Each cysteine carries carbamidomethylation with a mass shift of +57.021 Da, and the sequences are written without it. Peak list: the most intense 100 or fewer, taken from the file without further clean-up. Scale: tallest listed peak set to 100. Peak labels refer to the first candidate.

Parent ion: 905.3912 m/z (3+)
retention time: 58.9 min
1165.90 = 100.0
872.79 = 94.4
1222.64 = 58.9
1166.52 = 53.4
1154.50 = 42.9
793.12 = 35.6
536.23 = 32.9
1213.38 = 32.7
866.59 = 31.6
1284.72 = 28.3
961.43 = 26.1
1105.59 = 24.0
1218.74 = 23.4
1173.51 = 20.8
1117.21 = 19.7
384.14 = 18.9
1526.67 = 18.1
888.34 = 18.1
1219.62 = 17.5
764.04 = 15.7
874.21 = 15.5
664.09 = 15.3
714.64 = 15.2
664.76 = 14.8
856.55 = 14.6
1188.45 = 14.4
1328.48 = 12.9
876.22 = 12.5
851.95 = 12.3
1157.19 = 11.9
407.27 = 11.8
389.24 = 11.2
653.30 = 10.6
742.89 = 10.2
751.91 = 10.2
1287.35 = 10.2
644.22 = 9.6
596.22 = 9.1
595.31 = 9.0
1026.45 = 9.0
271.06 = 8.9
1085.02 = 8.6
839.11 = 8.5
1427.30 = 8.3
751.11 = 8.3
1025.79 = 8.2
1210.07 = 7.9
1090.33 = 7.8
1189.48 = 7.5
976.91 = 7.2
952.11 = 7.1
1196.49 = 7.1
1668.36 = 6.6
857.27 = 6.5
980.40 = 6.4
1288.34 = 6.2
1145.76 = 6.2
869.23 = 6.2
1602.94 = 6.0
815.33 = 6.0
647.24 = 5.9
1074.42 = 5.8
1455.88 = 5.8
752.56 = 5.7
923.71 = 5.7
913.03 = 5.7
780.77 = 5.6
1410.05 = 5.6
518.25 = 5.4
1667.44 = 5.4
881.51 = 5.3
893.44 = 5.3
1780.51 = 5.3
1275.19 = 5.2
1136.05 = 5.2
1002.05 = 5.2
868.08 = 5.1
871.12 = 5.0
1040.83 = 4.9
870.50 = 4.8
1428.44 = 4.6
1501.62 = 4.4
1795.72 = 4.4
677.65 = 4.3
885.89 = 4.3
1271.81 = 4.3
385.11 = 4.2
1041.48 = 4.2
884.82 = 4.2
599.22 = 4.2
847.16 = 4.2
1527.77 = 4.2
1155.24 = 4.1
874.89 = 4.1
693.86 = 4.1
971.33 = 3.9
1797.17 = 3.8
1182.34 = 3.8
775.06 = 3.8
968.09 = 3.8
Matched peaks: 407.27 -> y3+ +EMK | 536.23 -> y4+ +E | 664.09 -> y5+ +Q | 793.12 -> y6+ +E | 1188.45 -> y9+ +S[Phospho]DL | 1287.35 -> y10+ +V | 644.22 -> y10++ | 693.86 -> y11++ +V | 1501.62 -> y12+ +D | 751.11 -> y12++ | 815.33 -> y14++ +GA | 1165.90 -> y20++ | 1222.64 -> y21++ +L | 271.06 -> b3+ +NGV | 384.14 -> b4+ +L | 596.22 -> b6+ +PD | 869.23 -> b8+ +CL | 1213.38 -> b12+ | 1328.48 -> b13+ +D | 664.76 -> b13++ | 714.64 -> b14++ +V | 1526.67 -> b15+ +V | 764.04 -> b15++ | 961.43 -> b18++ +S[Phospho]DL | 1025.79 -> b19++ +E | 1154.50 -> b21++ +QE | 1218.74 -> b22++ +E | 1284.72 -> b23++ +M | 389.24 -> y3-H2O+ | 518.25 -> y4-H2O+ | 647.24 -> y5-NH3+ | 888.34 -> y7-H2O+ | 1090.33 -> y9-H3PO4+ | 1173.51 -> y21-H3PO4++ | 1196.49 -> b12-NH3+ | 976.91 -> b19-H3PO4++ | 1040.83 -> b20-H3PO4++ | 1105.59 -> b21-H3PO4++ | 1210.07 -> b22-H2O++ | 1117.21 -> y20-H3PO4++ or y19++ | 385.11 -> b4+ isotope | 1288.34 -> y10+ isotope | 1527.77 -> b15+ isotope
Peptide: NGVLPDCLTDGADVVS[Phospho]DLEQEEMK (confident, 99%)
Molecular formula: C108H177N28O47PS2 | Error: +0.7 ppm | Matched intensity: 58% | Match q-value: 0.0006 | Organism: Mus musculus | Precursor neutral mass: 2713.152 Da | Residues whose order the peaks leave open: N1-V3, P5-D6, C7-L8, T9-D10, G11-A12, S16-L18

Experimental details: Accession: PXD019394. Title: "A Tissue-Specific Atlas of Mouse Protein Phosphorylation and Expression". Sampled organism(s): Mus musculus. Sample details: run type: fraction series; material: testis; extract: phosphopeptides, SCX-IMAC enrichment; fraction: 3. The enzyme used for digestion was trypsin. Spectra were acquired by CID fragmentation; the instrument was LTQ Orbitrap. Fragments were measured at unit resolution, so match them within 0.5 m/z.